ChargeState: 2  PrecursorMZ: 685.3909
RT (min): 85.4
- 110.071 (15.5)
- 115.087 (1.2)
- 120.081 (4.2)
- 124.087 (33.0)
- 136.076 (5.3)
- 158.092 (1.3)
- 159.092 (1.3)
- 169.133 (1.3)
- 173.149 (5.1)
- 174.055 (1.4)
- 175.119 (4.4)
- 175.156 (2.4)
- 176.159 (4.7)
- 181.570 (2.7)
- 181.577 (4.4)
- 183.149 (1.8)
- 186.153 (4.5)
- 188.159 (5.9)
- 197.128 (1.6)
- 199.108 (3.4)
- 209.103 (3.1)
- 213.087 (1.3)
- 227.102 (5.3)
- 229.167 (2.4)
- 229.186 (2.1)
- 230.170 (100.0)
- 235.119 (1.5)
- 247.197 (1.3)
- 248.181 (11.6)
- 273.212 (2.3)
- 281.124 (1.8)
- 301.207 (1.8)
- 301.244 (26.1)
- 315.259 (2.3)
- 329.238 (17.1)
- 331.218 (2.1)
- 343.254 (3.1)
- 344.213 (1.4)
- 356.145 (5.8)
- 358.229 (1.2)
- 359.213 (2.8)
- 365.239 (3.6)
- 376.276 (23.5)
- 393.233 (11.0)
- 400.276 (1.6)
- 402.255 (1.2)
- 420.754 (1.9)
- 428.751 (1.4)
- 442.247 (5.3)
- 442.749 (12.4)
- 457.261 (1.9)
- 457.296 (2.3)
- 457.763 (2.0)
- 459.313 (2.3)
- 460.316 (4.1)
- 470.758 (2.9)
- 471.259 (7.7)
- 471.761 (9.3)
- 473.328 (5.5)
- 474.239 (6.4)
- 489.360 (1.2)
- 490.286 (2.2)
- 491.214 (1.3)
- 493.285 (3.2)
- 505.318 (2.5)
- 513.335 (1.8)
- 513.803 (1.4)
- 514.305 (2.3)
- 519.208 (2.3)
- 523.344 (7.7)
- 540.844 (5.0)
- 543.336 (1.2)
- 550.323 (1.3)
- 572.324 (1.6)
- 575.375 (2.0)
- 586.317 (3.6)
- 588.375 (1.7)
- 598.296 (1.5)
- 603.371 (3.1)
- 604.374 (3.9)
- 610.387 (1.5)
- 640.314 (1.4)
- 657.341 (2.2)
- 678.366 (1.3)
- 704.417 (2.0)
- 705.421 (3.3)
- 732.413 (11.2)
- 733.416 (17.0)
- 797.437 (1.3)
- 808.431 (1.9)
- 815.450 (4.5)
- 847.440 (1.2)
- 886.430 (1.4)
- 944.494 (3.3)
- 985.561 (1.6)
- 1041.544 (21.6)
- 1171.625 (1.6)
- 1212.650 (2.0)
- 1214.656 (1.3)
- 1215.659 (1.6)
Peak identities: [(376.276, "y(1)"), (523.344, "y(2)"), (815.450, "y(4)"), (944.494, "y(5)"), (1041.544, "y(6)"), (329.238, "b(1)"), (847.440, "b(5)"), (797.437, "y(4)-H2O"), (301.244, "a(1)"), (356.145, "internal-PEE"), (519.208, "internal-PEEY"), (120.081, "imm. F"), (136.076, "imm. Y"), (230.170, "tag ion")]
Proposed peptide: [TMT6plex]-VPEEYFK[TMT6plex], 0.95
PTMs: a TMT 6/10/11-plex tag on the N-terminus and a TMT 6/10/11-plex tag on K7; Calculated monoisotopic mass: 1368.7695 Da; Share of listed intensity explained: 41%; Cleavages seen: 5 of 6; Taxon: Mus musculus; Observed mass: 1368.767 Da; Residues whose order the peaks leave open: E4-Y5

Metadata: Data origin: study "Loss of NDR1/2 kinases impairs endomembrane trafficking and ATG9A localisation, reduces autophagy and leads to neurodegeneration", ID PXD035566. The sample was obtained from Mus musculus. The proteins were cleaved with trypsin. Spectra from Orbitrap Eclipse, fragmentation method HCD.